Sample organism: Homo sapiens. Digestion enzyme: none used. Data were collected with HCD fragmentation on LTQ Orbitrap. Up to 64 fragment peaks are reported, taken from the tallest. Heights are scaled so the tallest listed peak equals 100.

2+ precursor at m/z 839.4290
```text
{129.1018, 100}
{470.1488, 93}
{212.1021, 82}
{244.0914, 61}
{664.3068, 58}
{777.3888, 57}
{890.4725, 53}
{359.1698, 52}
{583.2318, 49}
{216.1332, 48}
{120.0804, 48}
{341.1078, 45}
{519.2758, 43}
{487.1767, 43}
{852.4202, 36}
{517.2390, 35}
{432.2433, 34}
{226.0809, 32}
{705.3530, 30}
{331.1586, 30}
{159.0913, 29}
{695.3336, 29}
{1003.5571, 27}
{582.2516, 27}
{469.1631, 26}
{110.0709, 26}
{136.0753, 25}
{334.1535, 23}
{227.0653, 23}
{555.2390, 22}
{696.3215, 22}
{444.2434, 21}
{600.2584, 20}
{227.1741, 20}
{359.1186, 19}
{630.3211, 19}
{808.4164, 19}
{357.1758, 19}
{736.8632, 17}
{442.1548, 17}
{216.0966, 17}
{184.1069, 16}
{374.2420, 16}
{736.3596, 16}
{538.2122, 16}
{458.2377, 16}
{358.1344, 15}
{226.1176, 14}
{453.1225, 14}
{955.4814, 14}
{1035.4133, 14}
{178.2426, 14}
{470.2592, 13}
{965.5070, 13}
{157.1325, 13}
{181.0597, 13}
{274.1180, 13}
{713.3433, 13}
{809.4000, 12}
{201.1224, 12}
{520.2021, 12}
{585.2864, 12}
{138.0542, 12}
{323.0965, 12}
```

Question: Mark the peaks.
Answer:
432.2433 y(4)
519.2758 y(5) +S
705.3530 y(6) +W
852.4202 y(7) +F
965.5070 y(8) +I
244.0914 b(2) +QD
358.1344 b(3) +N
487.1767 b(4) +E
600.2584 b(5) +I
713.3433 b(6) +L
226.0809 b(2)-H2O
227.0653 b(2)-NH3
341.1078 b(3)-NH3
469.1631 b(4)-H2O
470.1488 b(4)-NH3
582.2516 b(5)-H2O
583.2318 b(5)-NH3
695.3336 b(6)-H2O
696.3215 b(6)-NH3
808.4164 b(7)-H2O
809.4000 b(7)-NH3
955.4814 b(8)-H2O
736.3596 b(12)-H2O 2+
216.0966 a(2)
216.1332 SK internal
227.1741 IL internal
274.1180 WS internal
331.1586 SKD internal
334.1535 FW internal
357.1758 NEI internal
359.1186 DNE internal
374.2420 LIF internal
444.2434 SKDI internal
470.2592 NEIL internal
517.2390 WSKD internal
120.0804 F immonium
159.0913 W immonium
736.8632 b(12)-H2O 2+ iso1

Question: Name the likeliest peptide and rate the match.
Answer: {"QDNEILIFWSKDIG": "99%"}

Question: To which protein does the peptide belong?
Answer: C-reactive protein (CRP, P02741), residues 77 to 90.